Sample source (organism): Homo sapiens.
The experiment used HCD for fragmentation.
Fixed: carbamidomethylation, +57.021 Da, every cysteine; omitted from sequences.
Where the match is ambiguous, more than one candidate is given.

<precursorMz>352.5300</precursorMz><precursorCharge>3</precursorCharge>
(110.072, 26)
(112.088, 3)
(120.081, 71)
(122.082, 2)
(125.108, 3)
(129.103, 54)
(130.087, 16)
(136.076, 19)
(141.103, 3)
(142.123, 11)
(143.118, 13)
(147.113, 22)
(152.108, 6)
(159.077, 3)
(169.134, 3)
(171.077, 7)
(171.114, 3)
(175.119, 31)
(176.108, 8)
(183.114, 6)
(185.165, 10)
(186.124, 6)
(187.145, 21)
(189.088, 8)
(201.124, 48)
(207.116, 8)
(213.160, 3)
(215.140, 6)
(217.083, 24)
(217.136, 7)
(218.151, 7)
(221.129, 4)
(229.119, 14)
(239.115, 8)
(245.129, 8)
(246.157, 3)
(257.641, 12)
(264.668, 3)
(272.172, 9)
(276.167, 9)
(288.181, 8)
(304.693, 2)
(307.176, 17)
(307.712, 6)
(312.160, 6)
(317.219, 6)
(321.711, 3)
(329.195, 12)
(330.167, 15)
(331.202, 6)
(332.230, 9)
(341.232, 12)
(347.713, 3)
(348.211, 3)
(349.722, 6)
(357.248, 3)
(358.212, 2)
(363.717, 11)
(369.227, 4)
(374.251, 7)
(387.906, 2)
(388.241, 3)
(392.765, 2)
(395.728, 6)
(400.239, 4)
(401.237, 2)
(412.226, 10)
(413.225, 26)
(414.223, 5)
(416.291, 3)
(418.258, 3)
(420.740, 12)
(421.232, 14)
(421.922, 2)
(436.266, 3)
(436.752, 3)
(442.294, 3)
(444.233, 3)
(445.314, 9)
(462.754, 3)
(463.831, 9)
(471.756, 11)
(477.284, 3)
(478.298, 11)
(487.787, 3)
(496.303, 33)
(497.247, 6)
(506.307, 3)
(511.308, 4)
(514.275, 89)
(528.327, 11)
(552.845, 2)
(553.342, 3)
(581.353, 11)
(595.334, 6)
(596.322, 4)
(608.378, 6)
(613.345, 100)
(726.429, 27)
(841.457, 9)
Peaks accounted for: 175.119 is y1 +R; 276.167 is y2 +T; 413.225 is y3 +H; 207.116 is y3++; 514.275 is y4 +T; 257.641 is y4++; 613.345 is y5 +V; 307.176 is y5++; 726.429 is y6 +I; 363.717 is y6++; 841.457 is y7 +D; 421.232 is y7++; 471.756 is y8++ +T; 215.140 is b2 +LT; 330.167 is b3 +D; 497.247 is y4-NH3; 595.334 is y5-H2O; 596.322 is y5-NH3; 412.226 is y7-H2O++; 462.754 is y8-H2O++; 312.160 is b3-H2O; 187.145 is a2; 183.114 is internal VT-H2O; 185.165 is internal IV-CO; 189.088 is internal TD-CO; 201.124 is internal VT; 213.160 is internal IV; 217.083 is internal TD; 229.119 is internal DI; 239.115 is internal TH; 110.072 is imm H; 112.088 is imm R-NH3
Candidate sequences: {"LTDIVTHTR": 0.90}
PTMs: none | Formula: C45H78N14O15 | Theoretical neutral mass: 1054.5771 Da | Mass error: -8.5 ppm | Bonds covered: 8 of 8 | Residues whose order the peaks leave open: none